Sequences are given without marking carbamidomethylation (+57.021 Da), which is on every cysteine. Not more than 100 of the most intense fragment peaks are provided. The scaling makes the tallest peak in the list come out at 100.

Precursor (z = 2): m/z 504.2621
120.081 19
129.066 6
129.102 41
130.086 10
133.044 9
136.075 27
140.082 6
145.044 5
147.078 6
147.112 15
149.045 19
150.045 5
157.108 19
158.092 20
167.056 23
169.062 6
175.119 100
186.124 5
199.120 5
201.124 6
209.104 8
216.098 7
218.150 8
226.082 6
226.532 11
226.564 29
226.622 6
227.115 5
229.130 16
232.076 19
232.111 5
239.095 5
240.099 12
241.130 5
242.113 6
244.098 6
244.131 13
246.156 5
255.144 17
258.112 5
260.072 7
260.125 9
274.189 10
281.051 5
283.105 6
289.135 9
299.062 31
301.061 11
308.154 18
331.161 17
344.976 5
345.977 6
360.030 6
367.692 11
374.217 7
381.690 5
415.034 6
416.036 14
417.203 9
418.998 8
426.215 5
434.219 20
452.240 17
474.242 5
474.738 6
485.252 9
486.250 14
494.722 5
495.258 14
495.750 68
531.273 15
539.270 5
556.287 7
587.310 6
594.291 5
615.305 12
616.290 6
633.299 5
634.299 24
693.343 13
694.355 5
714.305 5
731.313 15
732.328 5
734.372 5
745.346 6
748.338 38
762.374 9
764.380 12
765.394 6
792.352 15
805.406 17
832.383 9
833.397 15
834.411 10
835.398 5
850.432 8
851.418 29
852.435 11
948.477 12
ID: RSAHYFAR, probability 99%
Formula: C45H66N16O11; Calculated mass: 1006.5097 Da; Error: -0.0 ppm; Matched intensity: 41%; Bond coverage: 7 of 7; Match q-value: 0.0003; Protein: S-adenosylmethionine synthase (metK, A0ABX5QPY5); Position in protein: 284-291; Taxon: Fervidobacterium changbaicum; Neutral mass: 1006.510 Da; Stretches of unproven order: none
Assigned peaks:
m/z 120.081: imm. F
m/z 136.075: imm. Y
m/z 157.108: y1-H2O
m/z 158.092: y1-NH3
m/z 175.119: y1
m/z 226.622: b4^2+
m/z 227.115: b2-NH3
m/z 229.130: y2-NH3
m/z 246.156: y2
m/z 308.154: b5^2+
m/z 381.690: b6^2+
m/z 417.203: b7^2+
m/z 426.215: y7^2+
m/z 434.219: b4-H2O
m/z 452.240: b4
m/z 495.258: prec-H2O^2+
m/z 495.750: prec-NH3^2+
m/z 539.270: y4-NH3
m/z 556.287: y4
m/z 615.305: b5
m/z 693.343: y5
m/z 734.372: a6
m/z 745.346: b6-NH3
m/z 762.374: b6
m/z 764.380: y6
m/z 805.406: a7
m/z 833.397: b7
m/z 851.418: y7

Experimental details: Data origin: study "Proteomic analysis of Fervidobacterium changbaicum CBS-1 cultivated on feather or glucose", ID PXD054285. Origin (species): Fervidobacterium changbaicum. Bead-beating protein extraction, short SDS-PAGE migration, single band excision, cysteine alkylation, trypsin digestion; Exploris 480 data-dependent acquisition, label-free spectral counting. Sample details: strain: CBS-1; genome: CP026721. The protease used was trypsin. Acquisition was done on Orbitrap Exploris 480.